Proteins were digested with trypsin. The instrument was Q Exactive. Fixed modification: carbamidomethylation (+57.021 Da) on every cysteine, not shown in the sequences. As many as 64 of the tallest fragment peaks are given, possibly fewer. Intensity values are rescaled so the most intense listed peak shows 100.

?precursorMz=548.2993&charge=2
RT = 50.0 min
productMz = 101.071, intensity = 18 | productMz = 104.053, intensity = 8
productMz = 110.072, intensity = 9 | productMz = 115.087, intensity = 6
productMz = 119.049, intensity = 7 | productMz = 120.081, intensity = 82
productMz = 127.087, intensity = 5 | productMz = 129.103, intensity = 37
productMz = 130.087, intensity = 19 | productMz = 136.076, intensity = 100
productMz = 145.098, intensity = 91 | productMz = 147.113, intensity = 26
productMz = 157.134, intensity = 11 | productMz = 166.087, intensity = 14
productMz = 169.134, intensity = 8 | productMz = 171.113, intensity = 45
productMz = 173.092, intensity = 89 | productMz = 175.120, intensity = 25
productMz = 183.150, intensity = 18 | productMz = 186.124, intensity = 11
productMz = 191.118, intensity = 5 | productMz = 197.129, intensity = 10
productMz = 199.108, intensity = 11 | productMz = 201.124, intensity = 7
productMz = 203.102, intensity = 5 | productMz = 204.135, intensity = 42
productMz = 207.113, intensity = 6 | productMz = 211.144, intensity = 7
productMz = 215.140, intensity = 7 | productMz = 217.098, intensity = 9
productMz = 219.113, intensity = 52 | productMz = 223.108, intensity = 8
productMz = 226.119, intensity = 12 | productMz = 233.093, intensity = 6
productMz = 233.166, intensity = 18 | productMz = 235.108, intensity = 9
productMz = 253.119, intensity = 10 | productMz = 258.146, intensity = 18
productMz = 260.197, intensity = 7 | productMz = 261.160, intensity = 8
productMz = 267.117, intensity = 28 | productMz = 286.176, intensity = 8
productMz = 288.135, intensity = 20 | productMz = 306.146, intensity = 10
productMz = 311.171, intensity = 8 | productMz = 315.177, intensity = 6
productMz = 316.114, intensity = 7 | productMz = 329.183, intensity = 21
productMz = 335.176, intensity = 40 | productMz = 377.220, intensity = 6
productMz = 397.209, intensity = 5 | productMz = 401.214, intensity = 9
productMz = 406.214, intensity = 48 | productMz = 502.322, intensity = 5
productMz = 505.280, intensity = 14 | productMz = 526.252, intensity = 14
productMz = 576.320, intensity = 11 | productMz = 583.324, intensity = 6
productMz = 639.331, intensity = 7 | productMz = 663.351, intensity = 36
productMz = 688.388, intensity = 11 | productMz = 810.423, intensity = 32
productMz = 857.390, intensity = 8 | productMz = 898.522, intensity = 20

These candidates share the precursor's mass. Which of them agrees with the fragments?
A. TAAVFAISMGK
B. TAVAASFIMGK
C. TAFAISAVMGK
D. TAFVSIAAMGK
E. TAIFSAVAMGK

(E)

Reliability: high
What each peak is:
145.098,a2
173.092,b2
120.081,imm. F
406.214,y4
171.113,internal AV
204.135,y2
335.176,y3
129.103,y1-H2O
663.351,y7
810.423,y8
147.113,y1
329.183,internal SAVA
288.135,internal FSA-H2O
130.087,y1-NH3
258.146,internal SAV
233.166,internal IF-CO
505.280,y5
576.320,y6
186.124,y2-H2O
306.146,internal FSA
217.098,internal FS-H2O
235.108,internal FS
286.176,b3
261.160,internal IF
104.053,imm. M
207.113,internal FS-CO